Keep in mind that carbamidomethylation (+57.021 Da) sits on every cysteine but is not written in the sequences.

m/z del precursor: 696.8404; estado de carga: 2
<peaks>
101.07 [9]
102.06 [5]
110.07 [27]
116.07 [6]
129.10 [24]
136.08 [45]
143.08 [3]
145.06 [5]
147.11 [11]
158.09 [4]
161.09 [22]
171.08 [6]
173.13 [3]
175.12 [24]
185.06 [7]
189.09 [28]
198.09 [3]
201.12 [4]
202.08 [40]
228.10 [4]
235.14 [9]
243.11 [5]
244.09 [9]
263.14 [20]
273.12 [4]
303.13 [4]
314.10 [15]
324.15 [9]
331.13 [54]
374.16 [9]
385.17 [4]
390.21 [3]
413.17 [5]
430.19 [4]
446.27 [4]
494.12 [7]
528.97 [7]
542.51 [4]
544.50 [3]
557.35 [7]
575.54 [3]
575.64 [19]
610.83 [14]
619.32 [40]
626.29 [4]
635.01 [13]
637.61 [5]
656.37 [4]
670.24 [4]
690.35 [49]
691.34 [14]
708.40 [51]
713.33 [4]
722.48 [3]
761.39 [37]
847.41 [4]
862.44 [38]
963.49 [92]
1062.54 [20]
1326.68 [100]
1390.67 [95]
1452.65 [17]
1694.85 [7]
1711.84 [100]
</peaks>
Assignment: SNEVTTAAGTAAGSR - confident
Intensity explained: 35%
Bond coverage: 9 of 14
Source protein: Uncharacterized protein (Tb10.70.4610, Q38BV0)
Residues the ladder does not order: S1-N2, G9-A11, A12-S14
Labelled peaks:
<peaks>
101.07 [9] "none"
102.06 [5] "imm(E)"
110.07 [27] "none"
116.07 [6] "none"
129.10 [24] "none"
136.08 [45] "none"
143.08 [3] "none"
145.06 [5] "none"
147.11 [11] "none"
158.09 [4] "y1-NH3"
161.09 [22] "none"
171.08 [6] "none"
173.13 [3] "none"
175.12 [24] "y1"
185.06 [7] "b2-NH3"
189.09 [28] "none"
198.09 [3] "none"
201.12 [4] "none"
202.08 [40] "b2"
228.10 [4] "none"
235.14 [9] "none"
243.11 [5] "none"
244.09 [9] "none"
263.14 [20] "none"
273.12 [4] "none"
303.13 [4] "a3"
314.10 [15] "b3-NH3"
324.15 [9] "none"
331.13 [54] "b3"
374.16 [9] "none"
385.17 [4] "none"
390.21 [3] "y4"
413.17 [5] "b4-NH3"
430.19 [4] "b4"
446.27 [4] "none"
494.12 [7] "none"
528.97 [7] "none"
542.51 [4] "none"
544.50 [3] "none"
557.35 [7] "none"
575.54 [3] "none"
575.64 [19] "none"
610.83 [14] "none"
619.32 [40] "y7"
626.29 [4] "none"
635.01 [13] "none"
637.61 [5] "none"
656.37 [4] "none"
670.24 [4] "none"
690.35 [49] "y8"
691.34 [14] "none"
708.40 [51] "none"
713.33 [4] "none"
722.48 [3] "none"
761.39 [37] "y9"
847.41 [4] "none"
862.44 [38] "y10"
963.49 [92] "y11"
1062.54 [20] "none"
1326.68 [100] "none"
1390.67 [95] "none"
1452.65 [17] "none"
1694.85 [7] "none"
1711.84 [100] "none"
</peaks>

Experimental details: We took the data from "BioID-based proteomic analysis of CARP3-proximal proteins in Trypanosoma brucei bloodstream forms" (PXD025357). This sample is of Trypanosoma brucei origin. Conditions of this sample: material: cells; time: bloodstream form. Protease for the digest: trypsin. The instrument used was Q Exactive. Fragment peaks have been charge-reduced to 1+ wherever their charge could be determined.